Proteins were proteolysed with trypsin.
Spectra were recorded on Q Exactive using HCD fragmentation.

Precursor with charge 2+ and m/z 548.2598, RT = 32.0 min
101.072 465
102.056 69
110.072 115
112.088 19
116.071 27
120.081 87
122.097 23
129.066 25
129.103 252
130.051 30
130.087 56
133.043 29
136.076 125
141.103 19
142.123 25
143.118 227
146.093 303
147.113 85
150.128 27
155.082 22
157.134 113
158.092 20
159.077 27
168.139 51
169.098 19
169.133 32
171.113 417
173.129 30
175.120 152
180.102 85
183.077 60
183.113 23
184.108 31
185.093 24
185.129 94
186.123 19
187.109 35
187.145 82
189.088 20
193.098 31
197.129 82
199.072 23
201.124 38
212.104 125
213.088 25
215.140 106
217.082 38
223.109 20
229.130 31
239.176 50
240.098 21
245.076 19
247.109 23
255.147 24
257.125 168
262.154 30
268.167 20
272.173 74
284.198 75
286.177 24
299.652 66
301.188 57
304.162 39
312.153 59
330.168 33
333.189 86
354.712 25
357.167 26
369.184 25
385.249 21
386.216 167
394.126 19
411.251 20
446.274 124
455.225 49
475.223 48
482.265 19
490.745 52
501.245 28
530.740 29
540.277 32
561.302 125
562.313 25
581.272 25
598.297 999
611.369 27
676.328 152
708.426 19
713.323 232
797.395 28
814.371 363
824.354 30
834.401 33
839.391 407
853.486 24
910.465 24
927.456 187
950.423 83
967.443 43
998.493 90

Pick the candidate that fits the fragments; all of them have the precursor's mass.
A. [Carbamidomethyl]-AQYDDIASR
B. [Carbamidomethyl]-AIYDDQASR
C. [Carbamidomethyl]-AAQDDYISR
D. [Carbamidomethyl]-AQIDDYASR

A, [Carbamidomethyl]-AQYDDIASR. b and y ions that find a matching peak: 10 for A, 5 for B, 4 for C and 7 for D.

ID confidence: 0.90
Interpreted peaks:
y1 175.12
y2 262.15
y3 333.19
y4 446.27
y5 561.30
y6 676.33
y7 839.39
y8 967.44
b1 129.07
b2 257.13
y1-NH3 158.09
y8-NH3 950.42
y8-H2O(2+) 475.22
b2-NH3 240.10
a1 101.07
a2 229.13
int(YDD) 394.13
imm. R-NH3 112.09
imm. Y 136.08